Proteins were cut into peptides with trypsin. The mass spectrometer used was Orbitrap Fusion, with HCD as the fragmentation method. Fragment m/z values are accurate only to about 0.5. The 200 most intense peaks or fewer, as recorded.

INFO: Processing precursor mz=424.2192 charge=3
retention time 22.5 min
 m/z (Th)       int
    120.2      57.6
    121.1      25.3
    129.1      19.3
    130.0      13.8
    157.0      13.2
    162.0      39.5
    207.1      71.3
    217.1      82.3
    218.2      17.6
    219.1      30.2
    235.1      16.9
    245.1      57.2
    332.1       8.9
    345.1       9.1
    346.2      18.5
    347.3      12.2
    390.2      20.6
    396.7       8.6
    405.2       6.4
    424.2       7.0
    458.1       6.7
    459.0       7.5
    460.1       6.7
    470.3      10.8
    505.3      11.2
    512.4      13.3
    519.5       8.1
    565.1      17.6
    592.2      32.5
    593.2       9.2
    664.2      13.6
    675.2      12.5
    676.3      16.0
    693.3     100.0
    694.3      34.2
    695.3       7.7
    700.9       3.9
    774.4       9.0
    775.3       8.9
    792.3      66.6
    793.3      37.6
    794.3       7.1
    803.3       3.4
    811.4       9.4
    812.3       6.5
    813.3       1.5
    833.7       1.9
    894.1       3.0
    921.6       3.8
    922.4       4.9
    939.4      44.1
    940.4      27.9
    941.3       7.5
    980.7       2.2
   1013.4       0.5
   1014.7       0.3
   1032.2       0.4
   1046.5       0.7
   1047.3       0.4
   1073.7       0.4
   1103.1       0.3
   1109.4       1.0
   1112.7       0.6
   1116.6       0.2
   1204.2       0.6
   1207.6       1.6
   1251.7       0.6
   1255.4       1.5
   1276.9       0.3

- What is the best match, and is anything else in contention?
  FSPFVTSDRSK, probability 99%

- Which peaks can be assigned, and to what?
  - y6, 693.3
- b2-H2O or y2-NH3, 217.1
- a2, 207.1
- y7, 792.3
- imm. F, 120.2
- y8, 939.4
- y7 isotope, 793.3
- y6 isotope, 694.3
- y5, 592.2
- y8 isotope, 940.4
- y3, 390.2
- y1-H2O, 129.1
- y9+++, 346.2
- b2, 235.1
- y6-NH3, 676.3
- y6-H2O, 675.2
- y4, 505.3
- y8++, 470.3
- y5 isotope, 593.2
- y7-H2O, 774.4
- b3, 332.1
- y7++, 396.7
- b9++, 519.5
- y8-NH3, 922.4

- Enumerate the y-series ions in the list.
  y3, y4, y5, y6, y7, y8 and y9.

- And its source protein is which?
  KOW domain-containing protein (XELAEV_18017255mg, A0A974DDC3), residues 35 to 45; number of other genes with the same peptide: 1.